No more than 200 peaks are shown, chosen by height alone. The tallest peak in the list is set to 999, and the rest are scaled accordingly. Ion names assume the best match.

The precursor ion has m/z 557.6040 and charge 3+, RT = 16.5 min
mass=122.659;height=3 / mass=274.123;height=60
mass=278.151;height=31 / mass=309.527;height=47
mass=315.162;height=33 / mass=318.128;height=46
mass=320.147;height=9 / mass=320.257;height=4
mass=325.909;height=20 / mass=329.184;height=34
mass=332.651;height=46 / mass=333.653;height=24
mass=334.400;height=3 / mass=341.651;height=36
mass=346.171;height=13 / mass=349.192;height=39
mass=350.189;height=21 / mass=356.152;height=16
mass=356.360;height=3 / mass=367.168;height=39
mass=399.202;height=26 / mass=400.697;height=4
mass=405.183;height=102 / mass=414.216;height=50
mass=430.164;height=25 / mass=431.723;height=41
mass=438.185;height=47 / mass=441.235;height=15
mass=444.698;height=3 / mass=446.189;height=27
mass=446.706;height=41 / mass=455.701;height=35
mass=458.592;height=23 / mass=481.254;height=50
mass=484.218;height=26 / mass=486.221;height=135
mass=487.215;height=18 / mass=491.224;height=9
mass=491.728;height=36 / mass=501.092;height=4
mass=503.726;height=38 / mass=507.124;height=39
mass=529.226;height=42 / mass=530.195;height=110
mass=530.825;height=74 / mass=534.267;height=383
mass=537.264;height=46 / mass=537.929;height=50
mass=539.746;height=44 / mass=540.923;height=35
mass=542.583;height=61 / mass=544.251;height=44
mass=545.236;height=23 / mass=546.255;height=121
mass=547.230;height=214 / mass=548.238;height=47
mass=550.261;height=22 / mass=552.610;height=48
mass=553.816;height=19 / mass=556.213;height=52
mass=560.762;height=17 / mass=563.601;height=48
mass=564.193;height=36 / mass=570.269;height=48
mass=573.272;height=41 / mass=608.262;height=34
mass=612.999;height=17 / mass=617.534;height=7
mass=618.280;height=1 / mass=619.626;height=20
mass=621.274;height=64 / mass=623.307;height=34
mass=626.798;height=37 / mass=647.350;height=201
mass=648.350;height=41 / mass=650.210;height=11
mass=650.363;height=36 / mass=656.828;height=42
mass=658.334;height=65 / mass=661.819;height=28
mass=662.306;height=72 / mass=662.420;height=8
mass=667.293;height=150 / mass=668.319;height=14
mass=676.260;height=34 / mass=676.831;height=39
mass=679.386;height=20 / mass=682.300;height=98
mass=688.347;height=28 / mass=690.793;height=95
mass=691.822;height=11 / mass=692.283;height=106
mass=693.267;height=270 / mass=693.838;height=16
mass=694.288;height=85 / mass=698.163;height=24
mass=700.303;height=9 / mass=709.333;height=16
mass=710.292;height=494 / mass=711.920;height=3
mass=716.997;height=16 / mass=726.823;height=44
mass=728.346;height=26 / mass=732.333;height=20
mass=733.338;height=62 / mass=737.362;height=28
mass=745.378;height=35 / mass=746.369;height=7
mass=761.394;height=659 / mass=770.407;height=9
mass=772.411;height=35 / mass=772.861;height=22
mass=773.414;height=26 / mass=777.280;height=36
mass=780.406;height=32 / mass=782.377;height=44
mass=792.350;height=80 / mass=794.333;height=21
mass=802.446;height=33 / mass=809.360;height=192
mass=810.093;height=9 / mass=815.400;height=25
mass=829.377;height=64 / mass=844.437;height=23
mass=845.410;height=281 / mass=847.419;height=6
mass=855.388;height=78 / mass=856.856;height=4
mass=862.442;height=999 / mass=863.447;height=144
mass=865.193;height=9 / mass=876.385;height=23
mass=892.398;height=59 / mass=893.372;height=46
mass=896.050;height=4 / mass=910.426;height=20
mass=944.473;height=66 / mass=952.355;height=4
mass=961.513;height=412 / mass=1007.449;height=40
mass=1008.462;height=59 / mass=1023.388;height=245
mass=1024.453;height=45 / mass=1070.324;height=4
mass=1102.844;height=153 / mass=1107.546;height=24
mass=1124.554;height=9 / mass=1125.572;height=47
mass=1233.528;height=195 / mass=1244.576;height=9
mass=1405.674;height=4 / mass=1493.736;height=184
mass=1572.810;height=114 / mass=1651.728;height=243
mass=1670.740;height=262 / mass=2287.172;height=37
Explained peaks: [(862.44, "y8+"), (761.39, "y7+"), (710.29, "b5+"), (961.51, "y9+"), (534.27, "y5+"), (845.41, "y8-NH3+"), (693.27, "b5-NH3+"), (547.23, "b4+"), (647.35, "y6+"), (809.36, "b6+"), (863.45, "y8+ iso1"), (692.28, "b5-H2O+"), (405.18, "b6++"), (682.30, "a5+"), (792.35, "b6-NH3+"), (944.47, "y9-NH3+"), (274.12, "b4++"), (892.40, "b7-H2O+"), (481.25, "y9++"), (548.24, "b4+ iso1"), (318.13, "b2+"), (893.37, "b7-NH3+"), (1024.45, "b8+"), (529.23, "b4-H2O+"), (446.71, "b7-H2O++"), (648.35, "y6+ iso1"), (431.72, "y8++"), (1007.45, "b8-NH3+"), (367.17, "int(HQT)"), (349.19, "y3+"), (503.73, "b8-H2O++"), (455.70, "b7++"), (315.16, "int(VTN)"), (278.15, "y2+"), (661.82, "b11++"), (737.36, "y13-NH3++"), (446.19, "b3+"), (1107.55, "y10-NH3+"), (844.44, "y8-H2O+"), (910.43, "b7+"), (560.76, "b9-NH3++"), (1124.55, "y10+")]
Proposed peptide: (carb)-HHQTYVTNLNAAMK [likely]
Observed mass: 1669.790 Da

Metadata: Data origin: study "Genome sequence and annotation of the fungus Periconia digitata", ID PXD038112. Sample from Periconia digitata. Conditions of this sample: strain: Y3 (CNCM I-4278); material: mycelium. The proteins underwent trypsin digestion. Instrument used: timsTOF Pro.